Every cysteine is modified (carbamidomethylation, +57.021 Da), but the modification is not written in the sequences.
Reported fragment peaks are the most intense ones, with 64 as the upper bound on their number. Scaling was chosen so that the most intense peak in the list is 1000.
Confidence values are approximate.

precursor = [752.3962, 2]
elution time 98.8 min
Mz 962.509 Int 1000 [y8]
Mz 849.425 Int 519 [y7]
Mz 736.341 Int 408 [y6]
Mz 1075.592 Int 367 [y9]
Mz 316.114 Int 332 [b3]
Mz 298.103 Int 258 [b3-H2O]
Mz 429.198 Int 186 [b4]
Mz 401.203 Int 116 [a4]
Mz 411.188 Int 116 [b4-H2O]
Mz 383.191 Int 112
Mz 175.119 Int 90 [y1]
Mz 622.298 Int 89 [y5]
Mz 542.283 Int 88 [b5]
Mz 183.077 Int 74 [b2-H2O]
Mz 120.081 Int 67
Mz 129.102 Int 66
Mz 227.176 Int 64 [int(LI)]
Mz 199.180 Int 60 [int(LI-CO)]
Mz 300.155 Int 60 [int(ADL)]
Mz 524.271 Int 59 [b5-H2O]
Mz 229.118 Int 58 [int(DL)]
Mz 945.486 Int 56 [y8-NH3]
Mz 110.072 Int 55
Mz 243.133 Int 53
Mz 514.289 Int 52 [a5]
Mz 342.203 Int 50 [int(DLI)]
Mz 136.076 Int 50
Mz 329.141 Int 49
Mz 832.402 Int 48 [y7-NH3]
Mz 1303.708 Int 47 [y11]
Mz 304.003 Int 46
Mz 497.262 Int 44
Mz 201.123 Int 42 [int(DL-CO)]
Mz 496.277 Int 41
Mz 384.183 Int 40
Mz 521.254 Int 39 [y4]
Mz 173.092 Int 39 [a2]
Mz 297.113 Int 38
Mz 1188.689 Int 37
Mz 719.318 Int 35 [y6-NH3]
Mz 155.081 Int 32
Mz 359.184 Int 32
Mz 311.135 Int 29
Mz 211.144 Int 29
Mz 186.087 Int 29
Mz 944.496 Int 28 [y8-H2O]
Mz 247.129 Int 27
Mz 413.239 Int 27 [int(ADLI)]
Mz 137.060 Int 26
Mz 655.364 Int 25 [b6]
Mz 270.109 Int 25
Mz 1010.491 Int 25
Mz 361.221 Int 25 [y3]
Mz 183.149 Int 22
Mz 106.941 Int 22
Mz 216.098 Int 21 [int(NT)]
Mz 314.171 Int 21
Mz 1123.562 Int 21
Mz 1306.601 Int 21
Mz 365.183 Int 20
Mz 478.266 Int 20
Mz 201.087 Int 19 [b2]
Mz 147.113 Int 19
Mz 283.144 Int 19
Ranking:
1. EADLILINTCSVR (0.99)
PTMs: only the fixed ones
Precursor error: +1.0 ppm
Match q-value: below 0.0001
Source protein: tRNA-2-methylthio-N(6)-dimethylallyladenosine synthase (miaB, A0AAI8MQ55)
Taxon: Helicobacter cinaedi

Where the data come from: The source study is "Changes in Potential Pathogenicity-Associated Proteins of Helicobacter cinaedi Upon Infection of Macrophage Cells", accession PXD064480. organism=Helicobacter cinaedi CCUG 18818 = ATCC BAA-847. Conditions of this sample: strain: ATCC BAA-847. Proteolysis: trypsin. MS used: Q Exactive HF.